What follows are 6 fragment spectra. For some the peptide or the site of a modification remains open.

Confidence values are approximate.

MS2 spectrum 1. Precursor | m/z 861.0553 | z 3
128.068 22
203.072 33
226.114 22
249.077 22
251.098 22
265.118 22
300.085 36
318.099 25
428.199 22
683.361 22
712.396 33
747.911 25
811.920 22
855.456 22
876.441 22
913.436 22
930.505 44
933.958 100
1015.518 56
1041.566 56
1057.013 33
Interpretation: RFH(+57.02)TLSGGKPQVEGAEDYTDSDD - very weak; alternatively (+57.02)-RFHTLSGGKPQVEGAEDYTDSDD - very weak
These differ only in where the modification sits.
Peaks accounted for, taking the likeliest candidate: 933.96 is b17++, 1041.57 is b9+, 712.40 is b5+, 1057.01 is b19-H2O++, 318.10 is y3-H2O+, 265.12 is internal YT, 683.36 is b12++, 811.92 is b15++, 876.44 is b16++

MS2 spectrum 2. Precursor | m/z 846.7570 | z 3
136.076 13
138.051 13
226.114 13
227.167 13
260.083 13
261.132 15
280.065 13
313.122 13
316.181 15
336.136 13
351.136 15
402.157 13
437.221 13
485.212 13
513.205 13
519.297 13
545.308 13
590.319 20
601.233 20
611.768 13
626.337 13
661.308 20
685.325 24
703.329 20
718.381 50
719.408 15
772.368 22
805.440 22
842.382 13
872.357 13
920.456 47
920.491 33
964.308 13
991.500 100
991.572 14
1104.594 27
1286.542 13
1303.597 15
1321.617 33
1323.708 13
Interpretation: N(+0.98)GGTATTVSM(+15.99)GNGGVLLADSGAAVSGTR - moderate
Peaks accounted for: 991.50 is y11+, 718.38 is y8+, 920.46 is y10+, 685.33 is b8-H2O+, 703.33 is b8+, 590.32 is y6+, 402.16 is b5+, 519.30 is y5+

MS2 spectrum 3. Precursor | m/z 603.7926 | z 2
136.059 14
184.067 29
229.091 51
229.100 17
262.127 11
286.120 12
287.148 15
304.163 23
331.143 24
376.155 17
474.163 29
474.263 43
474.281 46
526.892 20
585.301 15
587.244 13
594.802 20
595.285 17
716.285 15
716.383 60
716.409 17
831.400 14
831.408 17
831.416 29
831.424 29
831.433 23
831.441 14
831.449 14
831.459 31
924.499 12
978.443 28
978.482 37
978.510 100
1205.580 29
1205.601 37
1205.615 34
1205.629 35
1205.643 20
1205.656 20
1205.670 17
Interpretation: (+57.02)-GNFDLEGLER - moderate
Peaks accounted for: 716.38 is y6+, 229.09 is b2+, 474.26 is y4+, 978.48 is y8+, 831.42 is y7+, 474.16 is b4-NH3+, 304.16 is y2+, 376.16 is b3+, 595.29 is precursor-NH3++, 585.30 is y5-H2O+, 716.29 is b6-NH3+, 587.24 is b5-NH3+

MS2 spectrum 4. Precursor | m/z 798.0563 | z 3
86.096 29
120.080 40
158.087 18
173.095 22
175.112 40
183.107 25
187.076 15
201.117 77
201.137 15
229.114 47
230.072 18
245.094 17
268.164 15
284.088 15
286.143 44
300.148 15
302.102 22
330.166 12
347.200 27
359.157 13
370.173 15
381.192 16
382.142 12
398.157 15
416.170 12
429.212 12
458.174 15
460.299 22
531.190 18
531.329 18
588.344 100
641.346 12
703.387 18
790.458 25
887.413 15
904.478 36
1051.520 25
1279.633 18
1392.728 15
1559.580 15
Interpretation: DLGIADNDWIEVFNSN(+0.98)GALTAR - strong
Bond coverage: 9 of 21
Peaks accounted for: 588.34 is y6+, 229.11 is b2+, 286.14 is b3+, 120.08 is F immonium, 86.10 is L/I immonium, 347.20 is y3+, 1051.52 is y10+, 531.33 is y5+, 1279.63 is y12+, 703.39 is y7+, 887.41 is y9-NH3+, 1392.73 is y13+, 429.21 is internal WIE

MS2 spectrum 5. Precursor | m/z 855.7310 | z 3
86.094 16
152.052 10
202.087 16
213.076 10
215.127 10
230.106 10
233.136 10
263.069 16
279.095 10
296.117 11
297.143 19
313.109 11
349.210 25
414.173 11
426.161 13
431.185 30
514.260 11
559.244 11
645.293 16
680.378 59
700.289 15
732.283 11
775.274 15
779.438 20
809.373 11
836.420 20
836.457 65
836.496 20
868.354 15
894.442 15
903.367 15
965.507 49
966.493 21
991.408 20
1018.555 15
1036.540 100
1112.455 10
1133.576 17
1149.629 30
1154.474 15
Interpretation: NSQTGNW(+3.99)QAYDM(+15.99)IAEGVSMITTK - very weak
Peaks accounted for: 1036.54 is y10+, 836.46 is y8+, 680.38 is y6+, 965.51 is y9+, 431.19 is b4+, 1149.63 is y11+, 349.21 is y3+, 991.41 is b9+, 779.44 is y7+, 263.07 is internal DM(+15.99), 86.09 is L/I immonium, 202.09 is b2+, 903.37 is b8-NH3+, 1154.47 is b10+, 313.11 is b3-NH3+

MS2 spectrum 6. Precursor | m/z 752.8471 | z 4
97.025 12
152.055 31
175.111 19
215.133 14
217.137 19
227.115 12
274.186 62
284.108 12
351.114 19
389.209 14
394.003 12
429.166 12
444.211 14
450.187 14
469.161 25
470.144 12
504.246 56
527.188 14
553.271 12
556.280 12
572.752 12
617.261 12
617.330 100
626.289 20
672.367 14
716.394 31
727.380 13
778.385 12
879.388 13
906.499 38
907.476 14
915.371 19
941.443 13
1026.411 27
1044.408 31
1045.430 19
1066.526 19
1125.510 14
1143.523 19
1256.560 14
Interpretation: QGDQGWQDEVLMIQEGQC(+57.02)W(+3.99)VIDDVR - very weak
Peaks accounted for: 617.33 is y5+, 274.19 is y2+, 504.25 is y4+, 716.39 is y6+, 1044.41 is b9+, 1026.41 is b9-H2O+, 469.16 is b5-NH3+, 626.29 is y10++, 351.11 is internal C(+57.02)W(+3.99), 915.37 is b8+, 389.21 is y3+, 1256.56 is b11+, 429.17 is b4+

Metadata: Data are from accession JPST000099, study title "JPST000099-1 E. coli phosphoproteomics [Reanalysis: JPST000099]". Species of origin: Escherichia coli. The protease used was trypsin. The instrument in this experiment was TripleTOF 5600.